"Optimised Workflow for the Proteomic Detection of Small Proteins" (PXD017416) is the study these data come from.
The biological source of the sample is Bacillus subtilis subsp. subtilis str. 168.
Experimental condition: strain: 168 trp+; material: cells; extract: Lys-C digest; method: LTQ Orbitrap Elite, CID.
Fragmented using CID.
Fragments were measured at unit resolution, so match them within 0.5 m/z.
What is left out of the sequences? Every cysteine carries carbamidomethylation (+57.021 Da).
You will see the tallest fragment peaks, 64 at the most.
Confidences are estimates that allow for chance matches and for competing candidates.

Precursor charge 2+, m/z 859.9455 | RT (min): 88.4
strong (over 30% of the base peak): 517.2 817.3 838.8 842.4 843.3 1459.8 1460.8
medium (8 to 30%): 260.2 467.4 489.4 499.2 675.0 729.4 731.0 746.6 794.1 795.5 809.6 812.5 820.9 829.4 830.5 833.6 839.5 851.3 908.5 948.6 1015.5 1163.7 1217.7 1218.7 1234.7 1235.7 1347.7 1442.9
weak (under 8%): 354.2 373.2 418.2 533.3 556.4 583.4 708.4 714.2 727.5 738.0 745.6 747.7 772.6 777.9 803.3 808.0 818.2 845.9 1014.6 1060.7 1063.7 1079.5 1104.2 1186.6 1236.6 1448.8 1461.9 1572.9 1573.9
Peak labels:
* 260.2 = y2 +IK
* 533.3 = y5 +GTD
* 746.6 = y7 +GR
* 817.3 = y8 +A
* 948.6 = y9 +M
* 1163.7 = y11 +TN
* 1234.7 = y12 +A
* 1347.7 = y13 +I
* 1448.8 = y14 +T
* 556.4 = b6
* 1186.6 = b12
* 1459.8 = b15 +GTD
* 1572.9 = b16 +I
* 729.4 = y7-NH3
* 1217.7 = y12-NH3
* 354.2 = b4-H2O
* 467.4 = b5-H2O
* 851.3 = p-H2O^2
* 747.7 = y7 13C
* 818.2 = y8 13C
* 1218.7 = y12-NH3 13C
* 1235.7 = y12 13C
* 1460.8 = b15 13C
Top candidate: [Carbamyl]-GAVTIATNMAGRGTDIK, 80% or anything else, 20%
Neutral mass: 1717.876 Da